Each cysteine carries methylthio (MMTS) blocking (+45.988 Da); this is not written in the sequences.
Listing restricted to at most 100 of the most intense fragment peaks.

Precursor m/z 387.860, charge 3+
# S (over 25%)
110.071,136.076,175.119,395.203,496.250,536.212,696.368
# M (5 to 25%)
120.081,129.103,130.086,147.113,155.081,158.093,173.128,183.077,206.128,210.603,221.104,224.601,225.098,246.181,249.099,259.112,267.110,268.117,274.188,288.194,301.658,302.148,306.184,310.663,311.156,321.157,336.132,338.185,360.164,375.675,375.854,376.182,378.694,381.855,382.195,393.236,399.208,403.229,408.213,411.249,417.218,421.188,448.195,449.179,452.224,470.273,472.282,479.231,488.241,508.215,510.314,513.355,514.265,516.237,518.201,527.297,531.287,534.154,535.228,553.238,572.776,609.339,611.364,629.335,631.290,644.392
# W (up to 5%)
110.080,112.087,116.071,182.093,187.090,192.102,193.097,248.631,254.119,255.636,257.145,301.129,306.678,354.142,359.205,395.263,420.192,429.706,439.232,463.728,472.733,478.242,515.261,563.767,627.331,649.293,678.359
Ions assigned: y1 175.119 | y2 338.185 | y3 395.203 | y4 496.250 | y4 2+ 248.631 | y5 609.339 | y6 696.368 | y7 2+ 417.218 | b5 553.238 | y1-NH3 158.093 | y2-NH3 321.157 | y4-H2O 478.242 | y4-NH3 479.231 | y6-H2O 678.359 | y7-H2O 2+ 408.213 | y8-H2O 2+ 472.733 | b2-H2O 182.093 | b2-NH3 183.077 | b4-H2O 448.195 | b4-NH3 449.179 | b4-H2O 2+ 224.601 | b5-H2O 535.228 | b5-NH3 536.212 | b5-H2O 2+ 268.117 | b6-NH3 649.293 | b7-NH3 2+ 375.675 | p-H2O 3+ 381.855 | internal HS 225.098 | internal EH-H2O 249.099 | internal EH 267.110 | internal EHS-H2O 336.132 | internal EHS 354.142 | internal HSIT 439.232 | immonium H 110.071 | immonium R-NH3 112.087 | immonium Y 136.076
Peptide candidates:
1) QAEHSITGYR (99%)
Modified residues: none
Formula: C49H76N16O17
Theoretical neutral mass: 1160.5574 Da
Intensity explained: 52%
Cleavages seen: 7 of 9
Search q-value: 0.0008
Organism: Rattus norvegicus
Stretches of unproven order: Q1-E3

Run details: Sample origin: Rattus norvegicus. Recorded for this sample: strain: BXH6 recombinant inbred; material: liver; genotype: wild type. The proteins were cleaved with trypsin. The instrument was Orbitrap Exploris 480, and the fragmentation method was HCD.